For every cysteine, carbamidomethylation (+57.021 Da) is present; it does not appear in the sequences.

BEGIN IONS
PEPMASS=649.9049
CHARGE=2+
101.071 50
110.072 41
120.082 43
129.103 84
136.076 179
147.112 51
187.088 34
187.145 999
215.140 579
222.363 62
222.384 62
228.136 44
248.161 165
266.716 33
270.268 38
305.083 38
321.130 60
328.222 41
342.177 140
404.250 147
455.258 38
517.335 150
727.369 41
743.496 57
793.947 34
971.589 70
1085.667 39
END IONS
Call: TLINNLIIGVTK (0.99)
Modifications: none | Elemental formula: C59H107N15O17 | Monoisotopic mass: 1297.7969 Da | Precursor error: -1.3 ppm | Explained intensity: 77% | Source protein: Large ribosomal subunit protein uL6 alpha-beta domain-containing protein (SMACR_04274, A0A8S9A2S4) | Protein positions: 73-84 | Observed mass: 1297.795 Da | Residues whose order the peaks leave open: T1-L2, G9-V10
Ions assigned: 129.103 -> y1-18 | 147.112 -> y1 | 187.145 -> a2 | 215.140 -> b2 | 228.136 -> int IN | 248.161 -> y2 | 328.222 -> b3 | 342.177 -> int INN | 404.250 -> y4 | 455.258 -> int LINN | 517.335 -> y5 | 743.496 -> y7 | 971.589 -> y9

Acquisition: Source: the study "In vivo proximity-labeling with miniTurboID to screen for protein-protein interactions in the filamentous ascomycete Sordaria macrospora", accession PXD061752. Taxonomy: Sordaria macrospora. Sample details: material: mycelium, biotin affinity-enriched proteins; medium: Biomalt maize medium. The digesting enzyme was trypsin. The spectra were recorded on Q Exactive HF. Fragments with a clear isotope pattern were recalculated as singly charged ions.